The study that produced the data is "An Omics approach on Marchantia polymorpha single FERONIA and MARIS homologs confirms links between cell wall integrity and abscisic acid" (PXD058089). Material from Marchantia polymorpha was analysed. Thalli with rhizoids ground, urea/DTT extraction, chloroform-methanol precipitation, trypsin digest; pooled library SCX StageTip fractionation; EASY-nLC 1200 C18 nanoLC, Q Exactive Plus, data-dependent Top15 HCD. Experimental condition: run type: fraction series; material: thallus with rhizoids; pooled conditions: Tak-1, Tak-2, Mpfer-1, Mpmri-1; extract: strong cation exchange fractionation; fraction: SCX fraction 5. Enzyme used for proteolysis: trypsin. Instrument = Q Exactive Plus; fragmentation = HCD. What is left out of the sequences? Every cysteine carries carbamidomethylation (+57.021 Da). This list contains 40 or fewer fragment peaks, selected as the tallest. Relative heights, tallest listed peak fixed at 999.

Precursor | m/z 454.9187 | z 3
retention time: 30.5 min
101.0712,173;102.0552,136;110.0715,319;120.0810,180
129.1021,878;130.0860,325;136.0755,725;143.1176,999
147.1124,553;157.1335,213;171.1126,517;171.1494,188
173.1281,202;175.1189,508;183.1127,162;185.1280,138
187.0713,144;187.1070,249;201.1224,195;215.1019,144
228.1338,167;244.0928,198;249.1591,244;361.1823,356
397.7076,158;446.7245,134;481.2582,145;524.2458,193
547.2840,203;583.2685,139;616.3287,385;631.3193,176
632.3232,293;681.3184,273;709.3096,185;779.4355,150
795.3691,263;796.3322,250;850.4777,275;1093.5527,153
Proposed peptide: VAVDQANVQYKK, 0.90
Calculated mass: 1361.7303 Da
Cleavages seen: 5 of 11
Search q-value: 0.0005
From protein: Reticulon-like protein (Mp_6g03260, A0AAF6BN29)
Position in protein: 212-223
Organism: Marchantia polymorpha
Order taken from the database: V1-A2, D4-Q5, N7-K11
Fragment ions: 101.0712: immonium Q | 129.1021: y1-H2O | 130.0860: y1-NH3 | 136.0755: immonium Y | 143.1176: a2 | 147.1124: y1 | 171.1126: b2 | 481.2582: y8-NH3++ | 547.2840: y9++ | 681.3184: b7-NH3 | 779.4355: y6 | 850.4777: y7 | 1093.5527: y9